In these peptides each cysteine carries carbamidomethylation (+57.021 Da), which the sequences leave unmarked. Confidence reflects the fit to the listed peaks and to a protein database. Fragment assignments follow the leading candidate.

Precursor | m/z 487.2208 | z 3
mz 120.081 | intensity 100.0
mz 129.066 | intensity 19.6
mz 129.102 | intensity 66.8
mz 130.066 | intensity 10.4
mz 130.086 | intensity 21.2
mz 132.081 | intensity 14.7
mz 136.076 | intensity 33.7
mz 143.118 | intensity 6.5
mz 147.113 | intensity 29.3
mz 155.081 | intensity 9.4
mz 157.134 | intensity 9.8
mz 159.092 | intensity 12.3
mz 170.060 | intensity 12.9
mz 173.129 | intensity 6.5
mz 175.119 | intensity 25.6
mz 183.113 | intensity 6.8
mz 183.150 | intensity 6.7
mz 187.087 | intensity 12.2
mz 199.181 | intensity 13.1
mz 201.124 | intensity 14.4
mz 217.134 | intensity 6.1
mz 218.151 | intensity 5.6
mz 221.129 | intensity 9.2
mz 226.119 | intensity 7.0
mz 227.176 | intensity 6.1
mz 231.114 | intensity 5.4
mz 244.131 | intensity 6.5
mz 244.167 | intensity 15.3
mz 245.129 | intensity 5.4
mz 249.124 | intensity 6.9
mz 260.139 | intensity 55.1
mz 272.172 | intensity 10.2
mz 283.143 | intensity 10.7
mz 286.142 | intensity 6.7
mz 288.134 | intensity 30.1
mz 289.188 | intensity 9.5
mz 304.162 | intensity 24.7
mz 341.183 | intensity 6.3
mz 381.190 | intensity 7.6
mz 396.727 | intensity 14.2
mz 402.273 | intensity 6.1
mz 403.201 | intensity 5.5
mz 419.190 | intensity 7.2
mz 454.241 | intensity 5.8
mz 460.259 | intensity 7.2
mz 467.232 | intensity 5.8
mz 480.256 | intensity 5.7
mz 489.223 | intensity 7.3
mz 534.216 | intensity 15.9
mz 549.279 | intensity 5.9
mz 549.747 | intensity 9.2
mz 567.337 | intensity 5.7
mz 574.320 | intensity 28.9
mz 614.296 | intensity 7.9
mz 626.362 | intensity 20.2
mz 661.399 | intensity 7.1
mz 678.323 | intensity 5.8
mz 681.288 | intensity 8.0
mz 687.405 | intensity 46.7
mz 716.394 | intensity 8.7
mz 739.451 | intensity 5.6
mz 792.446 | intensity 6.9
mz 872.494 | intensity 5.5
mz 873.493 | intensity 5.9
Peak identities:
175.119	y1
304.162	y2
419.190	y3
534.216	y4
681.288	y5
549.279	b4
678.323	b5
381.190	b6-H2O++
120.081	imm F
136.076	imm Y
159.092	imm W
Matches:
#1 KWAYETFDDER	99%
Calculated mass: 1458.6416 Da

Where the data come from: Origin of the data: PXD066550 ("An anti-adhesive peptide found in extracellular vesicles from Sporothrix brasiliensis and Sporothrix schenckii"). The material is from Sporothrix sp. Proteins were subjected to digestion with trypsin. Fragmentation was carried out by HCD, with Orbitrap Exploris 480 as the instrument.